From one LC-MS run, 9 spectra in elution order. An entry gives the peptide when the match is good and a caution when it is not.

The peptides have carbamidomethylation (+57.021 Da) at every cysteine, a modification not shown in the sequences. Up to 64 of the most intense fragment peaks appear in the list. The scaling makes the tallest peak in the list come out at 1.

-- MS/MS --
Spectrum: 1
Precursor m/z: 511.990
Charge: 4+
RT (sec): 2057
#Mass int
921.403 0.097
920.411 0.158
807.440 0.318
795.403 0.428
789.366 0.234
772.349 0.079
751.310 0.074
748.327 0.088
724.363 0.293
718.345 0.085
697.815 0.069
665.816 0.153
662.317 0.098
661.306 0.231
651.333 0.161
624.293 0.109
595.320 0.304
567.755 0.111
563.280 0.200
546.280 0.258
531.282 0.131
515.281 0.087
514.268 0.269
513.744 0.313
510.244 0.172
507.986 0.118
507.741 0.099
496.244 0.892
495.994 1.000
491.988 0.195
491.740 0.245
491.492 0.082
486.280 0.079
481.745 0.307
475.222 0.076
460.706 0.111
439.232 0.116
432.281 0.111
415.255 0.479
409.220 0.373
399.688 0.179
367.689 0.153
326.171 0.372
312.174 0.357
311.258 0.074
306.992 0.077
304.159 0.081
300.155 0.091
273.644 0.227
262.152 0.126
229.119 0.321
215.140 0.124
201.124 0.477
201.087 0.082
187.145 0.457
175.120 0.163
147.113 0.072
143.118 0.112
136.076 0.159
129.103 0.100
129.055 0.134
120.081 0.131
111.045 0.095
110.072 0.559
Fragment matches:
m/z 175.120: y1 +R
m/z 262.152: y2 +S
m/z 409.220: y3 +F
m/z 546.280: y4 +H
m/z 273.644: y4++
m/z 661.306: y5 +D
m/z 789.366: y6 +Q
m/z 920.411: y7 +M
m/z 460.706: y7++
m/z 510.244: y8++ +V
m/z 567.755: y9++ +D
m/z 624.293: y10++ +L
m/z 697.815: y11++ +M(ox)
m/z 651.333: b5
m/z 326.171: b5++
m/z 399.688: b6++ +M(ox)
m/z 513.744: b8++ +LD
m/z 563.280: b9++ +V
m/z 665.816: y11-CH4SO++
m/z 495.994: parent-CH4SO++++
m/z 507.741: parent-NH3++++
m/z 475.222: internal-M(ox)LDV
m/z 110.072: Imm-H
m/z 120.081: Imm-F
m/z 496.244: parent-CH4SO++++ isotope
Leading candidate: RQQTHM(ox)LDVMQDHFSR (fairly confident, 90%)
Order not fixed by the main ion series: R1-H5

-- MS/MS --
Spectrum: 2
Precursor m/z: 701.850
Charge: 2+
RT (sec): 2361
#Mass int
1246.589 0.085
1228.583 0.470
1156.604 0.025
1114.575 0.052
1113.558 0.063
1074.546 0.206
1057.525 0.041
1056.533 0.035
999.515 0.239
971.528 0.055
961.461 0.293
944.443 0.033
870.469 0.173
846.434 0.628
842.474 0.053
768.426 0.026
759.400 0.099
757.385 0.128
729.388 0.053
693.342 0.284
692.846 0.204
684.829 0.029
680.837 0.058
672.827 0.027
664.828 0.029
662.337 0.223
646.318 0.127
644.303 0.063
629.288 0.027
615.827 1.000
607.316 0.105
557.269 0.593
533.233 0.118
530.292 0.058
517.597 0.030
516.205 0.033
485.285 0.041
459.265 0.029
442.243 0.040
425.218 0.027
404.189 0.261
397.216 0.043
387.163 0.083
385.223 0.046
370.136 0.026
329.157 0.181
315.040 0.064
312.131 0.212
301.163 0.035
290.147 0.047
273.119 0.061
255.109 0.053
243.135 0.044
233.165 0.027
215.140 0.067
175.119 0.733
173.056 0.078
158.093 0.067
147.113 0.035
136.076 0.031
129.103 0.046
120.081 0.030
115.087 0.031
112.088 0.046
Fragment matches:
m/z 175.119: y1 +R
m/z 290.147: y2 +D
m/z 404.189: y3 +N
m/z 533.233: y4 +E
m/z 646.318: y5 +L
m/z 759.400: y6 +L
m/z 846.434: y7 +S
m/z 961.461: y8 +D
m/z 1074.546: y9 +I
m/z 615.827: y10++ +R
m/z 173.056: b2 +GD
m/z 329.157: b3 +R
m/z 442.243: b4 +I
m/z 557.269: b5 +D
m/z 644.303: b6 +S
m/z 757.385: b7 +L
m/z 870.469: b8 +L
m/z 999.515: b9 +E
m/z 1113.558: b10 +N
m/z 1228.583: b11 +D
m/z 158.093: y1-NH3
m/z 273.119: y2-NH3
m/z 387.163: y3-NH3
m/z 516.205: y4-NH3
m/z 629.288: y5-NH3
m/z 944.443: y8-NH3
m/z 1056.533: y9-H2O
m/z 1057.525: y9-NH3
m/z 607.316: y10-NH3++
m/z 664.828: y11-NH3++
m/z 312.131: b3-NH3
m/z 425.218: b4-NH3
m/z 301.163: a3
m/z 729.388: a7
m/z 842.474: a8
m/z 692.846: parent-H2O++
m/z 693.342: parent-NH3++
m/z 215.140: internal-LE-CO
m/z 243.135: internal-LE
m/z 385.223: internal-DRI
m/z 112.088: Imm-R-NH3
Leading candidate: GDRIDSLLENDR (confident, 99%)
Order not fixed by the main ion series: G1-D2

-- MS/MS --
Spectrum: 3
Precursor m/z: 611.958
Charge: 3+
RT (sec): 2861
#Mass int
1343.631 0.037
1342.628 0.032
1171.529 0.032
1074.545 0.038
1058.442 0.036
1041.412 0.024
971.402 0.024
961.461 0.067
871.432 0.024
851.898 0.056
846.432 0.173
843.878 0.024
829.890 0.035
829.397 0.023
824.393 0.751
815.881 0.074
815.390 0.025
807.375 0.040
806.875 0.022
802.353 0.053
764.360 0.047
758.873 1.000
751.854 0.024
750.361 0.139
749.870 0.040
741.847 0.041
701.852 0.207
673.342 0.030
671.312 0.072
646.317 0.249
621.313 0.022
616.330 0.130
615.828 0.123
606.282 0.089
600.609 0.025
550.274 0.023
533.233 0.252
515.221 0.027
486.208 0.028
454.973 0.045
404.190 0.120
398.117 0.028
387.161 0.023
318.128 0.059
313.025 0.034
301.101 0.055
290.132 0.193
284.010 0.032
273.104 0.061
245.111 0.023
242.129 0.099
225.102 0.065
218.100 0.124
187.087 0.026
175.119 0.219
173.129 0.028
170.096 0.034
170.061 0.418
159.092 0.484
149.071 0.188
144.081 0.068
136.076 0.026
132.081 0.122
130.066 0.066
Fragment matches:
m/z 175.119: y1 +R
m/z 404.190: y3 +ND
m/z 533.233: y4 +E
m/z 646.317: y5 +L
m/z 846.432: y7 +SL
m/z 961.461: y8 +D
m/z 1074.545: y9 +I
m/z 615.828: y10++ +R
m/z 673.342: y11++ +D
m/z 701.852: y12++ +G
m/z 758.873: y13++ +N
m/z 824.393: y14++ +M
m/z 318.128: b2 +WM
m/z 387.161: y3-NH3
m/z 515.221: y4-H2O
m/z 749.870: y13-H2O++
m/z 750.361: y13-NH3++
m/z 815.390: y14-H2O++
m/z 815.881: y14-NH3++
m/z 971.402: b8-NH3
m/z 486.208: b8-NH3++
m/z 1058.442: b9-NH3
m/z 1171.529: b10-NH3
m/z 290.132: a2
m/z 606.282: parent-NH3+++
m/z 159.092: Imm-W
m/z 616.330: y10++ isotope
Leading candidate: WMNGDRIDSLLENDR (confident, 99%)
Order not fixed by the main ion series: S9-L10, N13-D14

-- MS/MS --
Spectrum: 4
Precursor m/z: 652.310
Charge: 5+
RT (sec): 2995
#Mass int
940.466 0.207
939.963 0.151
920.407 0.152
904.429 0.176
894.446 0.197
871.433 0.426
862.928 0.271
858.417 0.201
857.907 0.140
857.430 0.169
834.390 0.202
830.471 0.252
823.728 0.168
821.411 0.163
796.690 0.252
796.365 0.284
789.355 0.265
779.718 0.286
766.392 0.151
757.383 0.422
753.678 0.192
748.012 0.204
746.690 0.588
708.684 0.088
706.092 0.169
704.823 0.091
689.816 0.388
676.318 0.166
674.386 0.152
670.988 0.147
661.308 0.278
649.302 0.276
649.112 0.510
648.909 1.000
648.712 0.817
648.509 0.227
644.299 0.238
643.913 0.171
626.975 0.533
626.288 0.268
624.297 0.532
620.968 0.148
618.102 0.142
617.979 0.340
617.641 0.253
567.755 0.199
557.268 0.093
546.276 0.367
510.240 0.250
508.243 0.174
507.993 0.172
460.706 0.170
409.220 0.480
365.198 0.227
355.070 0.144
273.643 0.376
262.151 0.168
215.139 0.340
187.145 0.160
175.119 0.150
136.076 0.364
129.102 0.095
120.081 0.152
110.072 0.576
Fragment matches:
m/z 175.119: y1 +R
m/z 262.151: y2 +S
m/z 409.220: y3 +F
m/z 546.276: y4 +H
m/z 273.643: y4++
m/z 661.308: y5 +D
m/z 920.407: y7 +MQ
m/z 460.706: y7++
m/z 510.240: y8++ +V
m/z 567.755: y9++ +D
m/z 624.297: y10++ +L
m/z 689.816: y11++ +M
m/z 796.365: y19+++
m/z 557.268: b5
m/z 644.299: b6 +S
m/z 757.383: b7 +L
m/z 871.433: b15++
m/z 939.963: b16++ +H
m/z 626.975: b16+++
m/z 746.690: b19+++ +MLD
m/z 779.718: b20+++ +V
m/z 904.429: b23+++ +MQD
m/z 626.288: b6-H2O
m/z 648.509: parent-H2O^5
m/z 648.712: parent-NH3^5
m/z 110.072: Imm-H
m/z 120.081: Imm-F
m/z 648.909: parent-NH3^5 isotope
m/z 649.112: parent-NH3^5 2nd isotope
m/z 940.466: b16++ isotope
Leading candidate: GDRIDSLLENDRQQTHMLDVMQDHFSR with an M+1 precursor (leaning, 70%); else GDRIDSLLEN(deam)DRQQTHMLDVMQDHFSR (doubtful, 10%); else GDRIDSLLENDRQQ(deam)THMLDVMQDHFSR (doubtful, 5%); else GDRIDSLLENDRQ(deam)QTHMLDVMQDHFSR (doubtful, 5%)

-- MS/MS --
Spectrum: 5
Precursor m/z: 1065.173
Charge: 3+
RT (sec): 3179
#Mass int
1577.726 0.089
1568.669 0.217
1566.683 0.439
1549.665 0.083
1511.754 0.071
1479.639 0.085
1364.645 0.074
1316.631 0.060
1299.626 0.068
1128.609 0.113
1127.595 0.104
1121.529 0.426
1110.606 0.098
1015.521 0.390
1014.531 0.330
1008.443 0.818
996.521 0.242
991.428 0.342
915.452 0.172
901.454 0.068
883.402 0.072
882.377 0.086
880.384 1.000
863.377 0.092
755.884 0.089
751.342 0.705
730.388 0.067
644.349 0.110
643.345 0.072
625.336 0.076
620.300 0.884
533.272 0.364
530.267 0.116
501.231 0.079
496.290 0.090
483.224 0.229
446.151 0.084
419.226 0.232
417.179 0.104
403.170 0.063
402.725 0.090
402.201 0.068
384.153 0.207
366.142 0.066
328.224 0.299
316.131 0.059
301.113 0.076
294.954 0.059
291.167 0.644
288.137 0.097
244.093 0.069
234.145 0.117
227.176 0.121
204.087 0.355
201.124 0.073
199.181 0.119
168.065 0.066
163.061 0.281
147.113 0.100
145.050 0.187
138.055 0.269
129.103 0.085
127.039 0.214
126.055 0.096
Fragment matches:
m/z 147.113: y1 +K
m/z 234.145: y2 +S
m/z 291.167: y3 +G
m/z 419.226: y4 +Q
m/z 533.272: y5 +N
m/z 620.300: y6 +S
m/z 751.342: y7 +M
m/z 880.384: y8 +E
m/z 1008.443: y9 +Q
m/z 1121.529: y10 +L
m/z 1479.639: y13 +DNE
m/z 1566.683: y14 +S
m/z 227.176: b2 +LL
m/z 328.224: b3 +T
m/z 643.345: b5 +WE
m/z 915.452: b8 +SGQ
m/z 1014.531: b9 +V
m/z 129.103: y1-H2O
m/z 402.201: y4-NH3
m/z 496.290: b4-H2O
m/z 625.336: b5-H2O
m/z 996.521: b9-H2O
m/z 1511.754: b14-NH3
m/z 199.181: a2
m/z 201.124: internal-TV
m/z 244.093: internal-DQ
m/z 288.137: internal-TW
m/z 301.113: internal-GDQ
m/z 316.131: internal-WE
m/z 417.179: internal-TWE
m/z 446.151: internal-SDNE
Leading candidate: LLTWESGQVLGDQTVSDNELQEMSNQGSK (confident, 99%)
Order not fixed by the main ion series: W4-E5, S6-Q8, L10-V15, D17-E19

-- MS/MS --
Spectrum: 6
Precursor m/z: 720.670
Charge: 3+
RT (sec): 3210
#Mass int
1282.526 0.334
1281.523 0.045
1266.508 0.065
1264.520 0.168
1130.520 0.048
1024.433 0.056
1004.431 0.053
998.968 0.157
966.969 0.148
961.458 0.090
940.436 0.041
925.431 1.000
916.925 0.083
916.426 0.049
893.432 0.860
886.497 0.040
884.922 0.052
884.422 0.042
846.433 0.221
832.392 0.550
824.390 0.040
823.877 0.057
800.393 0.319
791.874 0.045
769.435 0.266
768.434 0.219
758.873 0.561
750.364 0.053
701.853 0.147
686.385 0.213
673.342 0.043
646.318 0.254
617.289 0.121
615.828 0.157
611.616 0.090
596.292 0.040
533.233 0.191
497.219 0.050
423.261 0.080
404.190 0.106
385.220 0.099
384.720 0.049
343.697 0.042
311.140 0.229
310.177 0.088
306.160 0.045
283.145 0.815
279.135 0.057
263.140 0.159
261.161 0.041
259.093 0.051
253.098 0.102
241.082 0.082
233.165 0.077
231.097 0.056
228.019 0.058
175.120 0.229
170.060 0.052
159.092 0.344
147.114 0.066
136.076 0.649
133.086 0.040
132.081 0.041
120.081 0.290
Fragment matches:
m/z 175.120: y1 +R
m/z 404.190: y3 +ND
m/z 533.233: y4 +E
m/z 646.318: y5 +L
m/z 846.433: y7 +SL
m/z 961.458: y8 +D
m/z 615.828: y10++ +RI
m/z 673.342: y11++ +D
m/z 701.853: y12++ +G
m/z 758.873: y13++ +N
m/z 832.392: y14++ +M(ox)
m/z 925.431: y15++ +W
m/z 617.289: y15+++
m/z 998.968: y16++ +F
m/z 311.140: b2 +YF
m/z 497.219: b3 +W
m/z 750.364: y13-NH3++
m/z 800.393: y14-CH4SO++
m/z 823.877: y14-NH3++
m/z 893.432: y15-CH4SO++
m/z 916.426: y15-H2O++
m/z 916.925: y15-NH3++
m/z 966.969: y16-CH4SO++
m/z 283.145: a2
m/z 385.220: internal-DRI
m/z 120.081: Imm-F
m/z 136.076: Imm-Y
m/z 159.092: Imm-W
Leading candidate: YFWM(ox)NGDRIDSLLENDR (confident, 99%)
Order not fixed by the main ion series: R8-I9, S11-L12, N15-D16

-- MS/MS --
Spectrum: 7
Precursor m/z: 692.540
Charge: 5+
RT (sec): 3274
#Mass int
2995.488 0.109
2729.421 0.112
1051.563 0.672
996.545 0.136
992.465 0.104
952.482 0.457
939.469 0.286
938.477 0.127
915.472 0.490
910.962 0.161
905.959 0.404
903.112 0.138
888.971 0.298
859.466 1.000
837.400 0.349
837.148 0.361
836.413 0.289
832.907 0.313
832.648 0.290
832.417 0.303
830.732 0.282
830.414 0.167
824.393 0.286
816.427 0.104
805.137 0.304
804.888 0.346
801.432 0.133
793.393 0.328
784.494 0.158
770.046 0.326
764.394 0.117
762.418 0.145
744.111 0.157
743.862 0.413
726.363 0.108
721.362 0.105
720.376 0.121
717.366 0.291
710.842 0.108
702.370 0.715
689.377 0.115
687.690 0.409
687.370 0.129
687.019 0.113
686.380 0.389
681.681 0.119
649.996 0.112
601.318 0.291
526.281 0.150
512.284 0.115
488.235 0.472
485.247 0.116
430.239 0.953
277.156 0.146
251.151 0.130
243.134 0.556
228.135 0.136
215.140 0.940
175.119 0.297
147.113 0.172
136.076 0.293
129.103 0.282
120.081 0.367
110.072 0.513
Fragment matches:
m/z 175.119: y1 +R
m/z 762.418: y6
m/z 859.466: y7 +P
m/z 430.239: y7++
m/z 720.376: y12++
m/z 832.417: y14++ +HS
m/z 905.959: y15++ +F
m/z 649.996: y16+++ +H
m/z 687.690: y17+++ +I
m/z 793.393: y20+++ +AMD
m/z 243.134: b2 +LE
m/z 824.393: b7
m/z 215.140: a2
m/z 110.072: Imm-H
m/z 120.081: Imm-F
Leading candidate: LEMIHEAQQAMDIHFHSPAFQHPPTEFIR with an M+1 precursor (fairly confident, 90%)
Order not fixed by the main ion series: L1-E2, M3-A7, A10-D12, H16-S17, P18-H22, P24-I28

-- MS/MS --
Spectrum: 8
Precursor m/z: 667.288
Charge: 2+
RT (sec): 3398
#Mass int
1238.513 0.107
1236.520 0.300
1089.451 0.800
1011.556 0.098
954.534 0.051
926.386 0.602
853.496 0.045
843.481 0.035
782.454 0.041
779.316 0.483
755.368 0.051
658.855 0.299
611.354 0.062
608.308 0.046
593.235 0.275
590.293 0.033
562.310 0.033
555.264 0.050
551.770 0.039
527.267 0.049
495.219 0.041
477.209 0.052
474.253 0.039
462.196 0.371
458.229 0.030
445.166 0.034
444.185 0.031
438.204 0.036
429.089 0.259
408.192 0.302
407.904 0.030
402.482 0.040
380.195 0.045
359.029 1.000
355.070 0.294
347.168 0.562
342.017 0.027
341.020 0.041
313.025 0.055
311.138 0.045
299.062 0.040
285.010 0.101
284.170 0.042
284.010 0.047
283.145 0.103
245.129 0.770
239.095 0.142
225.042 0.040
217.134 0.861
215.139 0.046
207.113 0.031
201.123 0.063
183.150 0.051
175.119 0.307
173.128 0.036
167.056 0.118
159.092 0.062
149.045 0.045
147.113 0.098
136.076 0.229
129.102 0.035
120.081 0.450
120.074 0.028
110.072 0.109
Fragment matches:
m/z 175.119: y1 +R
m/z 347.168: y3 +GD
m/z 462.196: y4 +N(deam)
m/z 593.235: y5 +M
m/z 779.316: y6 +W
m/z 926.386: y7 +F
m/z 1089.451: y8 +Y
m/z 1236.520: y9 +F
m/z 245.129: b2 +PF
m/z 408.192: b3 +Y
m/z 555.264: b4 +F
m/z 444.185: y4-H2O
m/z 445.166: y4-NH3
m/z 217.134: a2
m/z 380.195: a3
m/z 527.267: a4
m/z 283.145: internal-FY-CO
m/z 311.138: internal-FY
m/z 120.081: Imm-F
m/z 136.076: Imm-Y
m/z 159.092: Imm-W
Leading candidate: PFYFWMN(deam)GDR (confident, 99%)
Order not fixed by the main ion series: G8-D9

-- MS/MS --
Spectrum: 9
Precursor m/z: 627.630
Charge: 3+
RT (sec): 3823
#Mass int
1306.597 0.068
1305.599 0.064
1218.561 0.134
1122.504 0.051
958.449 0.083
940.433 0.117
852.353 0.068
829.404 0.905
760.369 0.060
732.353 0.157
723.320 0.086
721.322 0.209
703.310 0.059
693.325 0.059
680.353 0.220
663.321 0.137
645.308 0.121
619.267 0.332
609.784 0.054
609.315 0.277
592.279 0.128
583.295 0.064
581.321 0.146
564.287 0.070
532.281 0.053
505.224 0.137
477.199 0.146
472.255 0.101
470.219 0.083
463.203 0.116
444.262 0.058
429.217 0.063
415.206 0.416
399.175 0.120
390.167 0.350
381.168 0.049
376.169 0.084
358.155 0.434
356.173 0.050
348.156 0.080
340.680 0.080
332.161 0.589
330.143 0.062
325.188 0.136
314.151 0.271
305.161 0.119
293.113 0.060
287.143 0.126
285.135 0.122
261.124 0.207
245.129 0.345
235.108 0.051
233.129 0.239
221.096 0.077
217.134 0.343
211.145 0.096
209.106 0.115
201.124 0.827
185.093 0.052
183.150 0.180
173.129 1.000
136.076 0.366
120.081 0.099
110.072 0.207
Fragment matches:
m/z 221.096: y2 +AM
m/z 358.155: y3 +H
m/z 505.224: y4 +F
m/z 619.267: y5 +N
m/z 732.353: y6 +L
m/z 829.404: y7 +P
m/z 415.206: y7++
m/z 958.449: y8 +E
m/z 1218.561: y10 +PY
m/z 609.784: y10++
m/z 1305.599: y11 +S
m/z 201.124: b2 +SL
m/z 332.161: b3 +M
m/z 429.217: b4 +P
m/z 663.321: b6 +FS
m/z 760.369: b7 +P
m/z 940.433: y8-H2O
m/z 314.151: b3-H2O
m/z 645.308: b6-H2O
m/z 173.129: a2
m/z 183.150: internal-PL-CO
m/z 185.093: internal-SP
m/z 209.106: internal-HA
m/z 211.145: internal-PL
m/z 217.134: internal-PF-CO
m/z 233.129: internal-PY-CO
m/z 235.108: internal-FS
m/z 245.129: internal-PF
m/z 261.124: internal-PY
m/z 285.135: internal-FH
m/z 293.113: internal-YE
m/z 325.188: internal-PLN
m/z 330.143: internal-SPY-H2O
m/z 348.156: internal-SPY
m/z 356.173: internal-FHA
m/z 376.169: internal-MPF
m/z 390.167: internal-PYE
m/z 463.203: internal-MPFS
m/z 470.219: internal-NFHA
m/z 472.255: internal-PLNF
m/z 477.199: internal-SPYE
m/z 592.279: internal-PFSPY
m/z 609.315: internal-PLNFH
m/z 680.353: internal-PLNFHA
m/z 721.322: internal-PFSPYE
m/z 110.072: Imm-H
m/z 120.081: Imm-F
m/z 136.076: Imm-Y
m/z 1306.597: y11 isotope
Leading candidate: SLMPFSPYEPLNFHAM (confident, 99%)
Order not fixed by the main ion series: S1-L2, A15-M16

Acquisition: The biological material was derived from Homo sapiens. Fragmented by HCD.